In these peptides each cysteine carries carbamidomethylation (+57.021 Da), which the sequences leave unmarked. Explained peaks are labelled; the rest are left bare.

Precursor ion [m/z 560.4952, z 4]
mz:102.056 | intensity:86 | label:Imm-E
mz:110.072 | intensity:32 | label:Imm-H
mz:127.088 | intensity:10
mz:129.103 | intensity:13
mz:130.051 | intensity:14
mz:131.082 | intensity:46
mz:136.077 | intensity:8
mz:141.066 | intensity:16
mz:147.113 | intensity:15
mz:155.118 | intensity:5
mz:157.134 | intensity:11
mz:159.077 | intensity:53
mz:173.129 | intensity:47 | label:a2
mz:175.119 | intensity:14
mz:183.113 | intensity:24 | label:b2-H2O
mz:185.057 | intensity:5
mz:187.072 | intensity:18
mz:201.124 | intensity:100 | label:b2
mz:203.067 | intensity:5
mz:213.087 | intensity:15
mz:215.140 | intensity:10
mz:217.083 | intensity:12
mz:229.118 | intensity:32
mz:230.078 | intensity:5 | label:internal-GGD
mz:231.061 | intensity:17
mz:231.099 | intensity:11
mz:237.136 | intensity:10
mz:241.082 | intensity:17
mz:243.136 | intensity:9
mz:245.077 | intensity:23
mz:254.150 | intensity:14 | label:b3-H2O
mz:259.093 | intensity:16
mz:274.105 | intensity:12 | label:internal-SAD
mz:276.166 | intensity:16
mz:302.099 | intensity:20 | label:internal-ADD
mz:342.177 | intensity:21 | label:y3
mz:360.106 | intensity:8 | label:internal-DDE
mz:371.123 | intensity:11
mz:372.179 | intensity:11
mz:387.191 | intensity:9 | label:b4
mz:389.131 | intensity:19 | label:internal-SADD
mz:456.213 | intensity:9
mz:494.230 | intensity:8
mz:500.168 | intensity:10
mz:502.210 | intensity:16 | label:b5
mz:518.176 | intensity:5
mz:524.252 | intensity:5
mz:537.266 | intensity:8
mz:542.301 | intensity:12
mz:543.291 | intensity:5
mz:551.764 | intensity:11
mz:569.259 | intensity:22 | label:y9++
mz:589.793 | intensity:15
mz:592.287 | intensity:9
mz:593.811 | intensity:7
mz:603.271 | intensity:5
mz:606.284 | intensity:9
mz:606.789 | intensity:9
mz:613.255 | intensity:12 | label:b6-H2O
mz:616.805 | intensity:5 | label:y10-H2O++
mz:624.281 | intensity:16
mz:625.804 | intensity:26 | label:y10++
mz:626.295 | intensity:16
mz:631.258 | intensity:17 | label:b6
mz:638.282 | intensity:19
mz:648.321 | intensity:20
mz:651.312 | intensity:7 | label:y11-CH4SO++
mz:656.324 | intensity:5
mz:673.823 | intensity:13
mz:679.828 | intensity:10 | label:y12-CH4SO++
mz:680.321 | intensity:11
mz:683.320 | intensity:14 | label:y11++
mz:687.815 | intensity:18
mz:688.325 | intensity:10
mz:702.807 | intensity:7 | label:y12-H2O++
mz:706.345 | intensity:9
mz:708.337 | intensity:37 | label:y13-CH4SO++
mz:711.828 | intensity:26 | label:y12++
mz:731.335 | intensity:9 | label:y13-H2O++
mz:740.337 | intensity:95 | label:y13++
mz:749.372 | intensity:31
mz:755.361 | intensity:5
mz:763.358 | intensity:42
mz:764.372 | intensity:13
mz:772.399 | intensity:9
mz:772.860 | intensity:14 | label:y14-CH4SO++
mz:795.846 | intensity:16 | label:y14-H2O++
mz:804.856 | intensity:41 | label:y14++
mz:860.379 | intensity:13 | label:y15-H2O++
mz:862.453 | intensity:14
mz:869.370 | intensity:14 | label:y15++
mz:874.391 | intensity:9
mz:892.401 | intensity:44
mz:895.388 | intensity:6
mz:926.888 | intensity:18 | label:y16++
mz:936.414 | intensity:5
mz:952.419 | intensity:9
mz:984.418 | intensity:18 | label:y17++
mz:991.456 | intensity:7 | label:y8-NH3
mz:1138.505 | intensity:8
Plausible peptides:
#1 LSADDEEGGDIERPEHM[Oxidation]HVS 99%
PTMs: oxidation on M17; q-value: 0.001; Cleavage: one end was not made by the enzyme

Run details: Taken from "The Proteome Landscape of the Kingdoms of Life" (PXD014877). Automated in-StageTip (PreOmics iST) lysis, reduction and alkylation at 95 °C, trypsin/LysC digestion; eukaryotic peptides fractionated into 8 high-pH reversed-phase fractions; nanoLC on uPAC micropillar columns, label-free DDA on Q Exactive HF-X. Peptides were generated by digestion with trypsin. The method of fragmentation was HCD.